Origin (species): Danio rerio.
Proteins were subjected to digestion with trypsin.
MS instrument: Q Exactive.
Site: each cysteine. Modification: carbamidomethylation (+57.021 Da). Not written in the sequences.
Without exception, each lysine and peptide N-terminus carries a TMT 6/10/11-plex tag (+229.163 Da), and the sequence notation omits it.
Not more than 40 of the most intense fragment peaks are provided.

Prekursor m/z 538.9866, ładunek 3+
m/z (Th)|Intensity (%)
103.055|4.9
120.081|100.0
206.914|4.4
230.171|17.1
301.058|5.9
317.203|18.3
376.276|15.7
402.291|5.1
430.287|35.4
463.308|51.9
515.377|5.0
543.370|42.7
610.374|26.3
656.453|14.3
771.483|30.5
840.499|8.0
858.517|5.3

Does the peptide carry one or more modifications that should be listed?
Nope.

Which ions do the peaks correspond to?
376.276 -> y1 +K; 463.308 -> y2 +S; 610.374 -> y3 +F; 317.203 -> b1 +S; 430.287 -> b2 +L; 543.370 -> b3 +L; 656.453 -> b4 +L; 771.483 -> b5 +D; 858.517 -> b6 +S; 840.499 -> b6-H2O; 402.291 -> a2; 515.377 -> a3; 120.081 -> imm(F); 230.171 -> whole tag

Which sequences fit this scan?
SLLLDSFFSK (prob. 0.99)